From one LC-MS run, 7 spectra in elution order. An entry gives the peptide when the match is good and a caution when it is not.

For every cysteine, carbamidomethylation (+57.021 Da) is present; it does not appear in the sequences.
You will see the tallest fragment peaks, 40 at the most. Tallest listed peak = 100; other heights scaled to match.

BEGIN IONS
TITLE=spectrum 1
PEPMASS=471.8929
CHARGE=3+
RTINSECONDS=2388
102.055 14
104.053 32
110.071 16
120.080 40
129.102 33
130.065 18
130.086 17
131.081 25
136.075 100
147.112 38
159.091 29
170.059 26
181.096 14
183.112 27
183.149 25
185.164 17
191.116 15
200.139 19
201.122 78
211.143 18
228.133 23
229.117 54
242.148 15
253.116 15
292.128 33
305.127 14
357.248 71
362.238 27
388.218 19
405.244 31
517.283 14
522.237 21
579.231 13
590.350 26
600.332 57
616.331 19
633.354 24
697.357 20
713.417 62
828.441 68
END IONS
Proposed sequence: SAYQEAMDISK(carb)K
P(correct): 40%
Other contenders: none
Peak assignments: y1 = 147.112; y3 = 405.244; y5 = 633.354; b5 = 579.231; y1-H2O = 129.102; y1-NH3 = 130.086; y3-NH3 = 388.218; y5-NH3 = 616.331; a2 = 131.081; imm E = 102.055; imm M = 104.053; imm Y = 136.075

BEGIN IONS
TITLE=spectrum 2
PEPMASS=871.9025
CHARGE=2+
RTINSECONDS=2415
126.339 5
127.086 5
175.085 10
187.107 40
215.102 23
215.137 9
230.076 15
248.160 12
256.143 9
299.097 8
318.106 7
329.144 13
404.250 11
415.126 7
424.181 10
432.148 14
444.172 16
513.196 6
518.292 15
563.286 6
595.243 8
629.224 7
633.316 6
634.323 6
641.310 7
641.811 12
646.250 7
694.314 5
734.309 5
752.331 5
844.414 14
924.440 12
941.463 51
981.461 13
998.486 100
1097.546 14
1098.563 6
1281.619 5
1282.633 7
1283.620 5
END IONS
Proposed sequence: DVNDW(ox)VGPPNDNGVTK
P(correct): 75%
Other contenders: none
Peak assignments: y2 = 248.160; y4 = 404.250; y5 = 518.292; y6 = 633.316; y8 = 844.414; y9 = 941.463; y10 = 998.486; y11 = 1097.546; b2 = 215.102; b3 = 329.144; b4 = 444.172; b5 = 646.250; y9-NH3 = 924.440; y10-NH3 = 981.461; y12-H2O = 1281.619; y12-H2O^2+ = 641.310; y12-NH3^2+ = 641.811; b5-NH3 = 629.224; a2 = 187.107; ND internal = 230.076; DW(ox) internal = 318.106; PPND internal = 424.181; NDW(ox) internal = 432.148; PPNDNG internal = 595.243; y12-H2O 13C = 1282.633

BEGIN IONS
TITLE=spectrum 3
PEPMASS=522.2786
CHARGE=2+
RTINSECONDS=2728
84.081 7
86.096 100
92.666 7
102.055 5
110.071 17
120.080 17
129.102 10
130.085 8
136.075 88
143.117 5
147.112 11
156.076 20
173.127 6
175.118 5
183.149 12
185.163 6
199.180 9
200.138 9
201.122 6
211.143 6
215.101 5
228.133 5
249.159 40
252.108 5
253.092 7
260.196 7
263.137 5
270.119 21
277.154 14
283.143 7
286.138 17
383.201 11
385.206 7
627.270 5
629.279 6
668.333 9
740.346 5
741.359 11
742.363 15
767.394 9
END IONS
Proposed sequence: IYVDAVINH
P(correct): 99%
Other contenders: none
Mass error: -2.0 ppm
Peak assignments: y1 = 156.076; y2 = 270.119; y3 = 383.201; y6 = 668.333; y7 = 767.394; b2 = 277.154; y2-H2O = 252.108; y2-NH3 = 253.092; a2 = 249.159; IN-CO internal = 200.138; VD internal = 215.101; IN internal = 228.133; YV internal = 263.137; VDA internal = 286.138; VDAV internal = 385.206; imm L/I = 86.096; imm H = 110.071; imm Y = 136.075

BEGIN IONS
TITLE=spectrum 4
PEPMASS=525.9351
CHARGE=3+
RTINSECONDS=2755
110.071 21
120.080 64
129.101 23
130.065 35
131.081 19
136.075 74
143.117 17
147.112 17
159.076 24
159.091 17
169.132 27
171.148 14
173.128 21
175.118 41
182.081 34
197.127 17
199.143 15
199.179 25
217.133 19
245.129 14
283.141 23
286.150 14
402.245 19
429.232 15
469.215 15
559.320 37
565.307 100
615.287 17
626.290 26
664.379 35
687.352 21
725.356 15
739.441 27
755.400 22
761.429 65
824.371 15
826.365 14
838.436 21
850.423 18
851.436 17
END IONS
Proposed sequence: QK(carb)WEAEPVYVQR
P(correct): 75%
Other contenders: (carb)-QKWEAEPVYVQR [15%]
Protein: Zinc-alpha-2-glycoprotein (AZGP1, P25311)
Position in protein: 166-177
Protein's organism: Homo sapiens
Peak assignments for the leading candidate: y1 = 175.118; y3 = 402.245; y4 = 565.307; y5 = 664.379; y6 = 761.429; b4 = 615.287; y2-NH3 = 286.150; b2-NH3 = 283.141; b3-NH3 = 469.215; imm Y = 136.075; imm W = 159.091

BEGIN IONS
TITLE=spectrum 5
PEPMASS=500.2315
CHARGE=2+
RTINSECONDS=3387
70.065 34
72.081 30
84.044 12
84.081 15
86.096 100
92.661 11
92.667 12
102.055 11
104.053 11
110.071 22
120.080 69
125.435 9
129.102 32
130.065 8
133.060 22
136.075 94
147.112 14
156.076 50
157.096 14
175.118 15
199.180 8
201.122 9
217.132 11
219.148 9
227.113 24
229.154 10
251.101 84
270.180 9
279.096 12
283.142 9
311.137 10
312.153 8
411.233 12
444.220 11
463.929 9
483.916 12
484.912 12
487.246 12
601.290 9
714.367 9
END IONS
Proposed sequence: DYYFALAH
P(correct): 50%
Other contenders: none
Peak assignments: y1 = 156.076; y2 = 227.113; y4 = 411.233; b2 = 279.096; a2 = 251.101; YF-CO internal = 283.142; YF internal = 311.137; imm L/I = 86.096; imm H = 110.071; imm F = 120.080; imm Y = 136.075

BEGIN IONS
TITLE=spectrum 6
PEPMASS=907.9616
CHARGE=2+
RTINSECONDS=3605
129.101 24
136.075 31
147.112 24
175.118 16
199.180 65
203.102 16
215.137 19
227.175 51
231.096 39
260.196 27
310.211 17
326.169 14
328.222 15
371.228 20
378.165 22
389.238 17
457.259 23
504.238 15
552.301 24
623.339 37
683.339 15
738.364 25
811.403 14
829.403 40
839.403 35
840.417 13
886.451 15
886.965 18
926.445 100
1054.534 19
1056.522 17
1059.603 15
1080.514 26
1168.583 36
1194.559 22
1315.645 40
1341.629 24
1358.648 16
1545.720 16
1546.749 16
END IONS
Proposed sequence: unknown

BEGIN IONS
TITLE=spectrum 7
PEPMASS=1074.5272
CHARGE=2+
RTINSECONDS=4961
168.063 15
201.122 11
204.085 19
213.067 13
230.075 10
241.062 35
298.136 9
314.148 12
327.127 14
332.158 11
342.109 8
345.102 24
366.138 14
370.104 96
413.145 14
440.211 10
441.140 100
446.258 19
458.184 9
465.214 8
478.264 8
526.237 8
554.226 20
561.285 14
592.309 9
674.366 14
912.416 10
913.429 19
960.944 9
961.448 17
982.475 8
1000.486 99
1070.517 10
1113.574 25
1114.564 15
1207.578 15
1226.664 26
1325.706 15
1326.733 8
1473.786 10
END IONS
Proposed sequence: NN(deam)DLSMFVLLPNDIDGLEK
P(correct): 55%
Other contenders: N(deam)NDLSMFVLLPNDIDGLEK [45%]
Protein: Serpin B13 (SERPINB13, Q9UIV8)
Position in protein: 239-257
Protein's organism: Homo sapiens
Peak assignments for the leading candidate: y4 = 446.258; y5 = 561.285; y6 = 674.366; y9 = 1000.486; y10 = 1113.574; y11 = 1226.664; y12 = 1325.706; b2 = 230.075; b3 = 345.102; b4 = 458.184; y9-H2O = 982.475; PND internal = 327.127; LPND internal = 440.211; SMFV internal = 465.214

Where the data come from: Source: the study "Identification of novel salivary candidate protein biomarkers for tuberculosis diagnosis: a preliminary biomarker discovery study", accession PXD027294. The sample originates from Homo sapiens. Saliva from people presenting with symptoms suggestive of tuberculosis was profiled by label-free shotgun proteomics to find candidate diagnostic protein biomarkers. Eleven confirmed TB cases were age-matched with eleven patients with other respiratory diseases, and pooled TB and non-TB samples were also run. Cleavage enzyme: trypsin. Which instrument and fragmentation? Q Exactive and HCD.